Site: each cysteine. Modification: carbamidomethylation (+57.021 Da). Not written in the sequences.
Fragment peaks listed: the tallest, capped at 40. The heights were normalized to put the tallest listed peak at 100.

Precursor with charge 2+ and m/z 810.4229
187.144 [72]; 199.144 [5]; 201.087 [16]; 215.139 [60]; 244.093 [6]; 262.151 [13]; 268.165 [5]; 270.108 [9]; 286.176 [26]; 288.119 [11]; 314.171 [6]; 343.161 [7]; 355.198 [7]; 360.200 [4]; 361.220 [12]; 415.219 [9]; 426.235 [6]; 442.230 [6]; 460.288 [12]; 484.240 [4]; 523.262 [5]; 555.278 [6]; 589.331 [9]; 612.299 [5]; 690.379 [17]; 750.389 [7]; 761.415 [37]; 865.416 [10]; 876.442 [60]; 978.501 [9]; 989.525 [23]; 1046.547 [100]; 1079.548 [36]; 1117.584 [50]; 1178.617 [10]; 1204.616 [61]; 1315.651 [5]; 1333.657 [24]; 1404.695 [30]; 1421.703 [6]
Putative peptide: VVDQVTLDQVYGGAR (confidence 0.99)
PTMs: none
Monoisotopic mass: 1618.8315 Da
Explained intensity: 16%
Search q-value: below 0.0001
Observed mass: 1618.831 Da
Order taken from the database: Q9-V10, G12-R15
Labelled peaks:
187.144 [72] <?>; 199.144 [5] <b2>; 201.087 [16] <?>; 215.139 [60] <?>; 244.093 [6] <?>; 262.151 [13] <?>; 268.165 [5] <?>; 270.108 [9] <?>; 286.176 [26] <a3>; 288.119 [11] <?>; 314.171 [6] <b3>; 343.161 [7] <?>; 355.198 [7] <?>; 360.200 [4] <y4>; 361.220 [12] <?>; 415.219 [9] <?>; 426.235 [6] <?>; 442.230 [6] <b4>; 460.288 [12] <?>; 484.240 [4] <?>; 523.262 [5] <y5>; 555.278 [6] <?>; 589.331 [9] <?>; 612.299 [5] <?>; 690.379 [17] <?>; 750.389 [7] <y7>; 761.415 [37] <?>; 865.416 [10] <y8>; 876.442 [60] <?>; 978.501 [9] <y9>; 989.525 [23] <?>; 1046.547 [100] <?>; 1079.548 [36] <y10>; 1117.584 [50] <?>; 1178.617 [10] <y11>; 1204.616 [61] <?>; 1315.651 [5] <?>; 1333.657 [24] <?>; 1404.695 [30] <?>; 1421.703 [6] <y13>
Another precursor seems to contribute: TLAESAGLDATEVVSR/2 at m/z 809.92, with 215.14 = b2 | 262.15 = y2 | 361.22 = y3 | 415.22 = b4 | 460.29 = y4 | 589.33 = y5 | 690.38 = y6 | 761.42 = y7 | 876.44 = y8 | 989.53 = y9 | 1046.55 = y10 | 1117.58 = y11 | 1204.62 = y12 | 1333.66 = y13 | 1404.70 = y14

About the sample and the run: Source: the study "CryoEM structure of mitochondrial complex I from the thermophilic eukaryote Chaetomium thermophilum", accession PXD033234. The sample derives from Thermochaetoides thermophila. Conditions of this sample: material: purified mitochondrial complex I. The sample was digested using trypsin. Instrument: Orbitrap Fusion Lumos (fragmentation by HCD).